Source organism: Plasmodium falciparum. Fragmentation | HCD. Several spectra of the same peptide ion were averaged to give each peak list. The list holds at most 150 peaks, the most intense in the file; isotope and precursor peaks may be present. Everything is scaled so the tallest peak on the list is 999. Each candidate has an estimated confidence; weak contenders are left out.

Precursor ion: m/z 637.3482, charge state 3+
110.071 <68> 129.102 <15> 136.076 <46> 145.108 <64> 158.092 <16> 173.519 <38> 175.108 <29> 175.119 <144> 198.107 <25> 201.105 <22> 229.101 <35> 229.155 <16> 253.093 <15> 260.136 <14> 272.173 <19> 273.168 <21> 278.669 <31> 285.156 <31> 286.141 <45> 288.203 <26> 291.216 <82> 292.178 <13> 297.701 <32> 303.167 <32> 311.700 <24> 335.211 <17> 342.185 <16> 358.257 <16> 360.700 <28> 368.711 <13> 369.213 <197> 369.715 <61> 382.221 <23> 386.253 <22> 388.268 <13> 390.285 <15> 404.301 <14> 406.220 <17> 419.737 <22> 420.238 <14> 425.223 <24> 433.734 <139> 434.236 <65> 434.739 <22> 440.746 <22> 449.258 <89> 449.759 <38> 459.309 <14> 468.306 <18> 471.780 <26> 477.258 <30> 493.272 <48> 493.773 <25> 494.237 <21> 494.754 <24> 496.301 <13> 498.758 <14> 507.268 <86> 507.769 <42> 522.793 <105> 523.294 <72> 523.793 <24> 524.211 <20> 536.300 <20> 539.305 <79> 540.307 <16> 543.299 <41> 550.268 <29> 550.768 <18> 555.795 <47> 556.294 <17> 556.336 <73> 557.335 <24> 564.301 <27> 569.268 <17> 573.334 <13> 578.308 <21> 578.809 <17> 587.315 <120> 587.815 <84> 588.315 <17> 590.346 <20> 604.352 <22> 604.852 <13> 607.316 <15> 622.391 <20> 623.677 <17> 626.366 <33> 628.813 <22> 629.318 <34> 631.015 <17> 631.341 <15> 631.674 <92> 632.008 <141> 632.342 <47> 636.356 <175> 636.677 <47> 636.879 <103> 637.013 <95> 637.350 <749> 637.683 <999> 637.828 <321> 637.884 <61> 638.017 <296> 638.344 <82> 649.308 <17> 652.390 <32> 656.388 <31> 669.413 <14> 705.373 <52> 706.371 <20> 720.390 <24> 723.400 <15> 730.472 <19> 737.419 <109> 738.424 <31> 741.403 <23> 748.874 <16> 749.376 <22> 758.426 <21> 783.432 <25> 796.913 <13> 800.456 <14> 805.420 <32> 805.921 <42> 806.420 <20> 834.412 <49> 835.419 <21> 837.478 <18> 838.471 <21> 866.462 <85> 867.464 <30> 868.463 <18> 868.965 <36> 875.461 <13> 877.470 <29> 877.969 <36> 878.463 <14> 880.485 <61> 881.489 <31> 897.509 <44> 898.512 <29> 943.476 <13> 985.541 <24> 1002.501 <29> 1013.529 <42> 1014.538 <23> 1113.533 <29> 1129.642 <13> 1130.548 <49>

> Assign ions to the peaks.
110.071 = imm. H | 145.108 = cleaved tag | 158.092 = y1-NH3 | 175.119 = y1 | 201.105 = internal PM-CO | 229.101 = internal PM | 253.093 = internal HD | 278.669 = y4 2+ | 311.700 = b4 2+ | 335.211 = y5 2+ | 342.185 = internal PML | 360.700 = b5-NH3 2+ | 369.213 = b5 2+ | 369.715 = b5 2+ 13C | 382.221 = internal PQR | 425.223 = b6-NH3 2+ | 433.734 = b6 2+ | 434.236 = b6 2+ 13C | 434.739 = b6 2+ 13C2 | 440.746 = y7-NH3 2+ | 449.258 = y7 2+ | 449.759 = y7 2+ 13C | 468.306 = b3-NH3 | 498.758 = b7-NH3 2+ | 507.268 = b7 2+ | 507.769 = b7 2+ 13C | 522.793 = y8 2+ | 523.294 = y8 2+ 13C | 523.793 = y8 2+ 13C2 | 539.305 = y4-NH3 | 540.307 = y4-NH3 13C | 555.795 = b8 2+ | 556.294 = b8 2+ 13C | 556.336 = y4 | 557.335 = y4 13C | 578.308 = y9-H2O 2+ | 578.809 = y9-H2O 2+ 13C | 587.315 = y9 2+ | 587.815 = y9 2+ 13C | 588.315 = y9 2+ 13C2 | 622.391 = b4 | 631.341 = precursor-H2O 3+ | 631.674 = precursor-NH3 3+ | 632.008 = precursor-NH3 3+ 13C | 632.342 = precursor-NH3 3+ 13C2 | 637.350 = precursor 3+ | 637.683 = precursor 3+ 13C | 638.017 = precursor 3+ 13C2 | 638.344 = precursor 3+ 13C3 | 652.390 = y5-NH3 | 669.413 = y5 | 720.390 = b5-NH3 | 723.400 = internal PMLPQR | 737.419 = b5 | 738.424 = b5 13C | 748.874 = y12 2+ | 749.376 = y12 2+ 13C | 783.432 = y6-NH3 | 800.456 = y6 | 805.420 = y13 2+ | 805.921 = y13 2+ 13C | 806.420 = y13 2+ 13C2 | 838.471 = a6 | 866.462 = b6 | 867.464 = b6 13C | 868.463 = b6 13C2 | 880.485 = y7-NH3 | 881.489 = y7-NH3 13C | 897.509 = y7 | 898.512 = y7 13C | 985.541 = a7 | 1013.529 = b7 | 1014.538 = b7 13C

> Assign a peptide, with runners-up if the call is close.
#1 [iTRAQ4plex]-RLAHDEFPMLPQRR (0.99)

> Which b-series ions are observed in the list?
b4, b5, b6, b7 and b8.

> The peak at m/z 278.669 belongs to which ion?
What appears at m/z 278.669 is y4 2+, namely the last 4 residues (PQRR), charge 2+.

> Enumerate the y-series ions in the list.
y1, y4, y5, y6, y7, y8, y9, y12 and y13.